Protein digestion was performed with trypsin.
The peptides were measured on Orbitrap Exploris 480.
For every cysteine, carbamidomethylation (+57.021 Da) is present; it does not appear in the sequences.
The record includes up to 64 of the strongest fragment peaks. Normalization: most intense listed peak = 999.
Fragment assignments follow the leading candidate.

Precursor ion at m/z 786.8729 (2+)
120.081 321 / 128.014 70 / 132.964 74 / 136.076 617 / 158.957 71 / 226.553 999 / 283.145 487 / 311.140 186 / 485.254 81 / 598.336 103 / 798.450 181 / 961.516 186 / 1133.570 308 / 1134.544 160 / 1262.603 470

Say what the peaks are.
y3 +YFR = 485.25; y4 +L = 598.34; y6 +TV = 798.45; y7 +Y = 961.52; y9 +GD = 1133.57; y10 +E = 1262.60; b2 +YF = 311.14; a2 = 283.15; imm(F) = 120.08; imm(Y) = 136.08

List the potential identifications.
YFEGDYTVLYFR
Probability correct: 99%

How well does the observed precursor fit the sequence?
The theoretical value, m/z 786.8721, yields a relative error of +1.0 ppm.